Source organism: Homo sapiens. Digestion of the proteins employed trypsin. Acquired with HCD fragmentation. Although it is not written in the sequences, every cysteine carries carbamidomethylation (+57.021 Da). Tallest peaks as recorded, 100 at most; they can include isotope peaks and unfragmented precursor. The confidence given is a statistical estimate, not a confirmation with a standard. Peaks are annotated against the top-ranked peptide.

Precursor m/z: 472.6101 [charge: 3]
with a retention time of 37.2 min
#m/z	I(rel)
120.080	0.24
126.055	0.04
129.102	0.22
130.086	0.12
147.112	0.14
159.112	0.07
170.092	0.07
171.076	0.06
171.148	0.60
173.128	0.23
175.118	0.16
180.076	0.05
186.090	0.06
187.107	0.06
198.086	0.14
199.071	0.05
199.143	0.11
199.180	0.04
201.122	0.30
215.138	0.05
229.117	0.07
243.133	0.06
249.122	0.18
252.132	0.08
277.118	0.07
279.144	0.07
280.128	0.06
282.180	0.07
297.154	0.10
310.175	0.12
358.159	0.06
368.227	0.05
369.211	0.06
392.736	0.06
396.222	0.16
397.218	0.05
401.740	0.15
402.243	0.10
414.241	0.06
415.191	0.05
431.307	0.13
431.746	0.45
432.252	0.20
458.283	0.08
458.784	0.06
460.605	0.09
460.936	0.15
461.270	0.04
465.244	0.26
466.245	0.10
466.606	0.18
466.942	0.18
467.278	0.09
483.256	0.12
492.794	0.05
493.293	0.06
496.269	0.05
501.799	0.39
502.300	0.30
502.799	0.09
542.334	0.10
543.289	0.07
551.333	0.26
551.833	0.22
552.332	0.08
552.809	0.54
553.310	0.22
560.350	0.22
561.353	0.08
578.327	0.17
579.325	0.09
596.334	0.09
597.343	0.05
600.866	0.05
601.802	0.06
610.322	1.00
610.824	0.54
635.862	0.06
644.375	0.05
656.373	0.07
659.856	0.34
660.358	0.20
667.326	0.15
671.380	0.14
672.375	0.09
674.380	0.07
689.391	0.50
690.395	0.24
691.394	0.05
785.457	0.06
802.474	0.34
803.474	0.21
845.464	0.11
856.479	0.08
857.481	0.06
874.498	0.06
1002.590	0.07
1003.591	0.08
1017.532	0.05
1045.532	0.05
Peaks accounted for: 147.112: y1 +K, 431.307: y3 +RK, 560.350: y4 +E, 689.391: y5 +E, 802.474: y6 +L, 401.740: y6^2, 458.283: y7^2 +L, 1002.590: y8 +S, 501.799: y8^2, 551.333: y9^2 +V, 600.866: y10^2 +V, 856.479: b8, 129.102: y1-H2O, 130.086: y1-NH3, 542.334: y4-H2O, 671.380: y5-H2O, 392.736: y6-H2O^2, 492.794: y8-H2O^2, 198.086: b2-H2O, 199.071: b2-NH3, 297.154: b3-H2O, 396.222: b4-H2O, 483.256: b5-H2O, 596.334: b6-H2O, 466.606: parent-H2O^3, 415.191: int EER, 543.289: int EERK, 402.243: y6^2+i, 458.784: y7^2+i, 466.942: parent-H2O^3+i, 467.278: parent-H2O^3+2i, 502.300: y8^2+i, 502.799: y8^2+2i, 551.833: y9^2+i, 552.332: y9^2+2i, 561.353: y4+i, 597.343: b6-H2O+i, 690.395: y5+i, 691.394: y5+2i, 803.474: y6+i, 857.481: b8+i, 1003.591: y8+i
Sequence: QSVVSLLEERKK, probability 99%
Modified residues: none | Precursor error: -4.2 ppm | Protein match: Fibronectin type 3 and ankyrin repeat domains protein 1 (FANK1, Q8TC84)